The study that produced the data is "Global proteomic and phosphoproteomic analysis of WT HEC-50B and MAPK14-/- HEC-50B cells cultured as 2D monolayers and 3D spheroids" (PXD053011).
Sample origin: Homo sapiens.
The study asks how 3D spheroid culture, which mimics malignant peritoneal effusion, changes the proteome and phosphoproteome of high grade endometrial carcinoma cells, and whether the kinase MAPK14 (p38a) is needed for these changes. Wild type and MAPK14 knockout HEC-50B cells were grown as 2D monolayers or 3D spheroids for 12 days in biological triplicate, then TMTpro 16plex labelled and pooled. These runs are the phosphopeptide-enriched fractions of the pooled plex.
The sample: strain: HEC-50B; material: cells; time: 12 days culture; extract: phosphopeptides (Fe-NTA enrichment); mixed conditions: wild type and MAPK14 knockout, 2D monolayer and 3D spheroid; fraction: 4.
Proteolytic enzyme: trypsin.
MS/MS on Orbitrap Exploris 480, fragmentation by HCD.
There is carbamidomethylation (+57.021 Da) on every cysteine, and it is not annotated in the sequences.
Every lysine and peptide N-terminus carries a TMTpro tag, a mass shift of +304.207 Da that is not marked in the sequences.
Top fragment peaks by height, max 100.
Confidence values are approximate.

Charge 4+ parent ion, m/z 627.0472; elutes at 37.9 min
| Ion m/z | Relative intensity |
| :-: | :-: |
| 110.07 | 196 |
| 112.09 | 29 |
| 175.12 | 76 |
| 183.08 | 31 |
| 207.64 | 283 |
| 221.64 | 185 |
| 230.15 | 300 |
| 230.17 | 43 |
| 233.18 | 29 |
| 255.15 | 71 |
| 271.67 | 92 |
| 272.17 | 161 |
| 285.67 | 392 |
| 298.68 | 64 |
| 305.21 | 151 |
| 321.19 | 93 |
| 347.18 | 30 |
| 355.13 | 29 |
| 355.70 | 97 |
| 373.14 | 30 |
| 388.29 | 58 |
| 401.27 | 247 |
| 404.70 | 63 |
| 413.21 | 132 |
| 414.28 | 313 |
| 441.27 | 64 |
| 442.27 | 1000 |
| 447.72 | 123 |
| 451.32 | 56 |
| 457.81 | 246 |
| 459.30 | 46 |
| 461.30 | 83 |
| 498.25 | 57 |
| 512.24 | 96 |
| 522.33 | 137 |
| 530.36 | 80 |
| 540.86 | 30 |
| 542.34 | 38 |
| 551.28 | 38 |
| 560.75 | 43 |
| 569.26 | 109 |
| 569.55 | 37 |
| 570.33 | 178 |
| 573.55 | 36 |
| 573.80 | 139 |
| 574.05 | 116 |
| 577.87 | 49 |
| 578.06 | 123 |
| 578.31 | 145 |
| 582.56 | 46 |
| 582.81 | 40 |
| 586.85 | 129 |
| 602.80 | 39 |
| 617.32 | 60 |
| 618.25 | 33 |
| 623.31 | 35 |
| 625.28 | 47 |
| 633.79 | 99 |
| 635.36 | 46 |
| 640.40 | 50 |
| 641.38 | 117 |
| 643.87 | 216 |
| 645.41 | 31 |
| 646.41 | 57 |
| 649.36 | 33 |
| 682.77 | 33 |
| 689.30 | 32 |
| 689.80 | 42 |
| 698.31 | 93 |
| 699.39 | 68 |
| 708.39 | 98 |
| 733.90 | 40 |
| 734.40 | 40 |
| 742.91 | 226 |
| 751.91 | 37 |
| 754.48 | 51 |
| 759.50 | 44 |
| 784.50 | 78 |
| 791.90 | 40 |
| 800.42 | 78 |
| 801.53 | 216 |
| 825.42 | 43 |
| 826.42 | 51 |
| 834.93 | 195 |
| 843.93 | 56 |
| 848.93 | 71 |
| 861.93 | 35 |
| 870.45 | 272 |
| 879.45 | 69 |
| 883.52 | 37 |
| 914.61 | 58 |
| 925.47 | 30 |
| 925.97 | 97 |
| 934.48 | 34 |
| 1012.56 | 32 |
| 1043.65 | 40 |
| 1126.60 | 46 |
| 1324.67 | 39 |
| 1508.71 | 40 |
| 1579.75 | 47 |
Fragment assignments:
m/z 110.07: imm(H)
m/z 112.09: imm(R-NH3)
m/z 175.12: y1
m/z 221.64: b1++
m/z 255.15: y2-NH3
m/z 272.17: y2
m/z 285.67: b2++
m/z 305.21: cleaved tag
m/z 321.19: b3++
m/z 355.13: internal ENE-H2O
m/z 355.70: b4-H3PO4++
m/z 373.14: internal ENE
m/z 401.27: y4++
m/z 413.21: b5-H3PO4++
m/z 414.28: a1
m/z 442.27: b1
m/z 457.81: y5++
m/z 522.33: y6++
m/z 530.36: internal PK
m/z 542.34: a2
m/z 570.33: b2
m/z 586.85: y7++
m/z 618.25: b8-H3PO4++
m/z 635.36: y8-NH3++
m/z 643.87: y8++
m/z 682.77: b9-H3PO4++
m/z 699.39: y9-H2O++
m/z 708.39: y9++
m/z 742.91: y10-H3PO4++
m/z 784.50: y4-NH3
m/z 800.42: y11-H3PO4++
m/z 801.53: y4
m/z 825.42: b5-H3PO4
m/z 914.61: y5
m/z 1043.65: y6
Best hit: HQAS[Phospho]DS[Phospho]ENEELPKPR, probability 0.99
Molecular formula: C87[13C]14H165N25[15N]4O40P2
Precursor mass error: +0.1 ppm
Explained intensity: 53%
Source protein: Protein IWS1 homolog (IWS1, Q96ST2)
Taxon: Homo sapiens
Observed mass: 2504.160 Da
Order taken from the database: S4-S6, P12-K13